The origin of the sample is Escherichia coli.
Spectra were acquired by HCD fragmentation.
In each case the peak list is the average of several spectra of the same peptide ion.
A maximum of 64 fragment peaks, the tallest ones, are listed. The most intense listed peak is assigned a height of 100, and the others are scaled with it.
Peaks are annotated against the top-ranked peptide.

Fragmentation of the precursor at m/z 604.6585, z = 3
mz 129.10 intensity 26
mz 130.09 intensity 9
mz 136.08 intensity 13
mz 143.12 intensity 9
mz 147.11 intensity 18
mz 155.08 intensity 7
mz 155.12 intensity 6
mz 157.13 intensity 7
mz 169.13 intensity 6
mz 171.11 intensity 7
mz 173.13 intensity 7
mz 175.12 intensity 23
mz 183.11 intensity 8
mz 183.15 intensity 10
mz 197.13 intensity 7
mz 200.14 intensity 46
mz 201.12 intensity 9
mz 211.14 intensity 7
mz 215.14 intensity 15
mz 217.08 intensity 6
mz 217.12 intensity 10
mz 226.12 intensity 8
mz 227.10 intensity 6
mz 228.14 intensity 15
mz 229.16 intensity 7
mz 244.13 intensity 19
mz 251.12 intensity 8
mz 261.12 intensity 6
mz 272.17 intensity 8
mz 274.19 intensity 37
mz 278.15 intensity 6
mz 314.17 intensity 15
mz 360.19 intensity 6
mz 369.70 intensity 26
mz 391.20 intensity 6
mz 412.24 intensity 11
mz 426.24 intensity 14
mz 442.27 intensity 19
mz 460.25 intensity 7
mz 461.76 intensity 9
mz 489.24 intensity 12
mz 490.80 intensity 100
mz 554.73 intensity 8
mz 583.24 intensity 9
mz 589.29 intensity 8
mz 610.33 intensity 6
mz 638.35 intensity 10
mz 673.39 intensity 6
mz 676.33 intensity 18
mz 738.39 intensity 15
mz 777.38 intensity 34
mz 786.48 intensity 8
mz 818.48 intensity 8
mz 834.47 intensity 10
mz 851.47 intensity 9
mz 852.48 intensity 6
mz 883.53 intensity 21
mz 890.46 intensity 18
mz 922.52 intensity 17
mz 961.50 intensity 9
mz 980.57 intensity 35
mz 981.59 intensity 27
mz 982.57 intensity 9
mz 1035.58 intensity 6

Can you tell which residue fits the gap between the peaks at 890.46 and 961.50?
The step is 71.04; alanine (A) has residue mass 71.04 and matches it.

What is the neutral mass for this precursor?
The calculation (m/z − 1.00728) × 3 returns 1810.954 Da.

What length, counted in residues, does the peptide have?
A total of 16 residues.

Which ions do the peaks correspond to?
175.12,y(1) +R
274.19,y(2) +V
460.25,y(4) +AD
589.29,y(5) +E
676.33,y(6) +S
777.38,y(7) +T
890.46,y(8) +L
961.50,y(9) +A
226.12,b(2) +PQ
610.33,b(5) +RVE
738.39,b(6) +Q
369.70,b(6)^2+
851.47,b(7) +L
426.24,b(7)^2+
922.52,b(8) +A
461.76,b(8)^2+
852.48,b(7) isotope

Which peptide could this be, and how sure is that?
PQRVEQLALTSEADVR
Certainty: 99%

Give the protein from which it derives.
Multifunctional CCA protein (cca, P06961), residues 332 to 347.